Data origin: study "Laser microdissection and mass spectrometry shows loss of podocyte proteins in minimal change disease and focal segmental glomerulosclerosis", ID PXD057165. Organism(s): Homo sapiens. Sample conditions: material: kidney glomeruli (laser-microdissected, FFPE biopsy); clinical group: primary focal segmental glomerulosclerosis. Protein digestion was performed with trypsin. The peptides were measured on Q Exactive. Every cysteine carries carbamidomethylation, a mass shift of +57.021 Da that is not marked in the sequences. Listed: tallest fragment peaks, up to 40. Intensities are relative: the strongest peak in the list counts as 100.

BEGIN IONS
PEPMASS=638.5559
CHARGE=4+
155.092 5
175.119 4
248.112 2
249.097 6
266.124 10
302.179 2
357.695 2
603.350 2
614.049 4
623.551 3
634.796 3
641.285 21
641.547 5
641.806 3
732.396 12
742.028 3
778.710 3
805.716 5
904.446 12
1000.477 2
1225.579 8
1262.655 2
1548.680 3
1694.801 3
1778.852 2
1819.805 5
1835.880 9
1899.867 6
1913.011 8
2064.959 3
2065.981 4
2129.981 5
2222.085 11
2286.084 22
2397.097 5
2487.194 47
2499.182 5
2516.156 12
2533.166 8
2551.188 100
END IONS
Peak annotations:
175.119: y1
603.350: y5
302.179: y5++
732.396: y6
904.446: y8
1899.867: y17
2129.981: y19
2286.084: y21
266.124: b2
1548.680: b14
1819.805: b17
357.695: y6-H2O++
1778.852: y16-CH4SO
1835.880: y17-CH4SO
2065.981: y19-CH4SO
2222.085: y21-CH4SO
2397.097: y22-NH3
248.112: b2-H2O
249.097: b2-NH3
641.285: b12-NH3++
2551.188: parent
Candidate: HQGVMVGM(ox)GQK(me)DSYVGDEAQSK(me)R, probability 20%; else HQGVM(ox)VGMGQK(me)DSYVGDEAQSK(me)R, probability 10%; else HQGVMVGM(ox)GQKD(me)SYVGDEAQSK(me)R, probability 5%
Neutral mass: 2550.194 Da